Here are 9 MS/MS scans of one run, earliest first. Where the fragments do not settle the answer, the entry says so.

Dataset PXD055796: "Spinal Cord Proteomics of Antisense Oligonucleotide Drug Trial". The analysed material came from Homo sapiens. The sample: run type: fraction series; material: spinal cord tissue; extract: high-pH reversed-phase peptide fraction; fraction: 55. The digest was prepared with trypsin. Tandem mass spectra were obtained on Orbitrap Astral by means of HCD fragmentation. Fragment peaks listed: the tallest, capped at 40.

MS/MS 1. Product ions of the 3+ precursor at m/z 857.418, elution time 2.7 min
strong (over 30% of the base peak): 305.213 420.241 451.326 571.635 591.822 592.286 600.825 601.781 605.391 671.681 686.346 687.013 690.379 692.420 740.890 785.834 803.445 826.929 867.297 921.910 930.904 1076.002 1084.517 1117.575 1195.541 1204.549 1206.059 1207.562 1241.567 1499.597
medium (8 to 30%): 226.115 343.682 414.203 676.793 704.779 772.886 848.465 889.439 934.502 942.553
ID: unknown
Precursor neutral mass: 2569.232 Da

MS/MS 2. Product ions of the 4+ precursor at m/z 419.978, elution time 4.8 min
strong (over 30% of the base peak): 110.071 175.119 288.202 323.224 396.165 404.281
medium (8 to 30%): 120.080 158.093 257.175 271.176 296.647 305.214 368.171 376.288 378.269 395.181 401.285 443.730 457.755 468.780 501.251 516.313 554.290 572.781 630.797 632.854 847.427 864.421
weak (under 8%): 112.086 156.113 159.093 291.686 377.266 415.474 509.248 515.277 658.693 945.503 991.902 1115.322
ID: (tmtpro)-QFHLTDDDLLR
Estimated confidence: 85%
Competing matches: none of these - 15%
Molecular formula: C68[13C]7H118N18[15N]2O23
Species: Homo sapiens
Precursor neutral mass: 1675.883 Da
Marked peaks: 110.071 -> immonium H, 112.086 -> immonium R-NH3, 120.080 -> immonium F, 158.093 -> y1-NH3, 175.119 -> y1, 271.176 -> y2-NH3, 288.202 -> y2, 305.214 -> whole tag, 401.285 -> y3, 415.474 -> precursor-H2O++++, 457.755 -> b5-NH3++, 516.313 -> y4, 572.781 -> b7-NH3++

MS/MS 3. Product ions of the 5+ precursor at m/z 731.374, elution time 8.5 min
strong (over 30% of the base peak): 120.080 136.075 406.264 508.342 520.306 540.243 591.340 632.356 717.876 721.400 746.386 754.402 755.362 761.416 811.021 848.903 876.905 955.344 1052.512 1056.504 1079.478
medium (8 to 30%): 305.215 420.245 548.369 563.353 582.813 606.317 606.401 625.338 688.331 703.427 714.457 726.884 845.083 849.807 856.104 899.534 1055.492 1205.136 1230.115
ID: (tmtpro)-DSVDSAGTSPTAVLAAGEEVGAGGGPGGGRPGAGTPLR
Estimated confidence: 60%
Competing matches: none of these - 40%
Precursor neutral mass: 3651.834 Da
Marked peaks: 305.215 -> whole tag, 420.245 -> b1, 625.338 -> y14++, 717.876 -> y17++, 746.386 -> y18++

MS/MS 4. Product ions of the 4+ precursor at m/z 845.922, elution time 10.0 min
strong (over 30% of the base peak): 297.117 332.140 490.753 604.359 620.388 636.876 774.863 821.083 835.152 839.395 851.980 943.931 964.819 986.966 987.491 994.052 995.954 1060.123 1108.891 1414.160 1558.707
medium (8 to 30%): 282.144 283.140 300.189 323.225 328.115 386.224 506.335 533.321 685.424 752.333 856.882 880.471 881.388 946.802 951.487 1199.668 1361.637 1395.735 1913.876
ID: unknown
Precursor neutral mass: 3379.659 Da

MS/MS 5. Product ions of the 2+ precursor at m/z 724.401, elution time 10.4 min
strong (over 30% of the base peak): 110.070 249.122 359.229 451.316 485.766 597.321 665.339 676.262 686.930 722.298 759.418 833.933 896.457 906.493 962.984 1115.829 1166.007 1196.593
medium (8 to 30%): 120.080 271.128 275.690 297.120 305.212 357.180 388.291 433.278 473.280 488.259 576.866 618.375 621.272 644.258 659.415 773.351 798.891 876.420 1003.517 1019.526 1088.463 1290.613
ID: unidentified
Precursor neutral mass: 1446.787 Da

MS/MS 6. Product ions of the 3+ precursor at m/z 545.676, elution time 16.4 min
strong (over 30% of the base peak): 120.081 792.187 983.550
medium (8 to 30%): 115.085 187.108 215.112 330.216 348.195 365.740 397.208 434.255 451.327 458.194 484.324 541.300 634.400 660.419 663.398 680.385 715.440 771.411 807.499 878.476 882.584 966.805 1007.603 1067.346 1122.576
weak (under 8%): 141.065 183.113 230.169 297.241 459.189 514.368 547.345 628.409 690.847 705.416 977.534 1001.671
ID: (tmtpro)-EILFLSLVALGR
Estimated confidence: 80%
Competing matches: none of these - 20%
Precursor neutral mass: 1634.006 Da
Marked peaks: 120.081 -> immonium F, 215.112 -> y2-NH3, 434.255 -> b1, 547.345 -> b2, 628.409 -> y6, 660.419 -> b3, 715.440 -> y7, 807.499 -> b4, 1007.603 -> b6

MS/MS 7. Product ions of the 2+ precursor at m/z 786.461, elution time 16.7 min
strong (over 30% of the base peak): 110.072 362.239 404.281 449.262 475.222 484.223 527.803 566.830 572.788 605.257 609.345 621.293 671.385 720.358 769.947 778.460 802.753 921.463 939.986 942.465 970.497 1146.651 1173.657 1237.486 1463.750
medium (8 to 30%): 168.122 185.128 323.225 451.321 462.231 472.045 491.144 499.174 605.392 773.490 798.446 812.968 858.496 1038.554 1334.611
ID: not identified
Precursor neutral mass: 1570.907 Da

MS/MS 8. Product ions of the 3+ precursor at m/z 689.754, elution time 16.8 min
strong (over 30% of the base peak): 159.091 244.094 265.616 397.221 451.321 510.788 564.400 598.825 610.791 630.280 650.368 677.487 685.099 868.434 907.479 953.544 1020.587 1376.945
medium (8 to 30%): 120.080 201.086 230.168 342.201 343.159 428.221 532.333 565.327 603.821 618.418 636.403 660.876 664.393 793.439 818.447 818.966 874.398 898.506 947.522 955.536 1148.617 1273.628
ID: no peptide assigned
Precursor neutral mass: 2066.240 Da

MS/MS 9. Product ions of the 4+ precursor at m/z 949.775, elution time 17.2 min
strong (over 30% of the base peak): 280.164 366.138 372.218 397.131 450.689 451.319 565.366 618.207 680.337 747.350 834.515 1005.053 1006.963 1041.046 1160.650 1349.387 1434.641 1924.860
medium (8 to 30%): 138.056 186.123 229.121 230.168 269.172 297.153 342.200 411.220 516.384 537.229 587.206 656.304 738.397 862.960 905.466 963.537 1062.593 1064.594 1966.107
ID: no confident match
Precursor neutral mass: 3795.071 Da